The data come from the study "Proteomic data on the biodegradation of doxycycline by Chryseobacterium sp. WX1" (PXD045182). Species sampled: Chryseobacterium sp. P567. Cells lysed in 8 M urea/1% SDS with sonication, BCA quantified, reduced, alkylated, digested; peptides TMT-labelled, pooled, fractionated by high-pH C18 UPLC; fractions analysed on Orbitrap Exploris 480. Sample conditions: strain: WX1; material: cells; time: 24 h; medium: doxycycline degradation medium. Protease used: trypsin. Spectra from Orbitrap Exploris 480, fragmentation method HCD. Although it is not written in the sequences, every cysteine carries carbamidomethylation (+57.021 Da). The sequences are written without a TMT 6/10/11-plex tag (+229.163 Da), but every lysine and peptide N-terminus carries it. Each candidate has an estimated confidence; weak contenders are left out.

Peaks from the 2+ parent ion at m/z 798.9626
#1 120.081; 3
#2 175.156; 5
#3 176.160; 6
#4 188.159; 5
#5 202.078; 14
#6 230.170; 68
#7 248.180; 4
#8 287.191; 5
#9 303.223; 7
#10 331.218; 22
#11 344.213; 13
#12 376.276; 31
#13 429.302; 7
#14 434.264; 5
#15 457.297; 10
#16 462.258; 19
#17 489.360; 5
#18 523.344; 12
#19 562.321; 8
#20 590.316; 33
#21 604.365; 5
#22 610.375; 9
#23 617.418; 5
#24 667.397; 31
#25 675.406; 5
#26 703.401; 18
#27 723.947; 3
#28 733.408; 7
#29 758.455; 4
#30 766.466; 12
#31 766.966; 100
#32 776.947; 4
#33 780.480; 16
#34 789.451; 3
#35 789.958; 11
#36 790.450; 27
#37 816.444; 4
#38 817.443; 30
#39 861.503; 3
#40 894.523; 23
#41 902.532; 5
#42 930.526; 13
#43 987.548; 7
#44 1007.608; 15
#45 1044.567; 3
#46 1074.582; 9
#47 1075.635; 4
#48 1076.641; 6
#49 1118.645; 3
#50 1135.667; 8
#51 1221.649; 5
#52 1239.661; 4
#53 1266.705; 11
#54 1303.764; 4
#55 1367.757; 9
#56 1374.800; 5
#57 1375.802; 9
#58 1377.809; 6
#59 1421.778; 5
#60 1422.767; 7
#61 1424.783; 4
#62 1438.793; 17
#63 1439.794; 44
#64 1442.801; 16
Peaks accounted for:
ion	m/z
y1	376.28
y2	523.34
y3	610.38
y4	667.40
y5	780.48
y6	894.52
y7	1007.61
y8	1135.67
y9	1266.71
b1	331.22
b2	462.26
b3	590.32
b4	703.40
b5	817.44
b6	930.53
b7	987.55
b8	1074.58
b9	1221.65
y8-NH3	1118.65
a1	303.22
a2	434.26
a3	562.32
a4	675.41
a5	789.45
a6	902.53
precursor-H2O(2+)	789.96
precursor-NH3(2+)	790.45
imm F	120.08
intact tag	230.17
Putative peptide: TMQLNLGSFK
Probability correct: 99%
Elemental formula: C66[13C]8H123N15[15N]2O19S
Matched intensity: 56%
Bond coverage: 9 of 9
From protein: S9 family peptidase (EU348_14890, A0A411DPV5)
Observed mass: 1595.911 Da
Order not fixed by the main ion series: none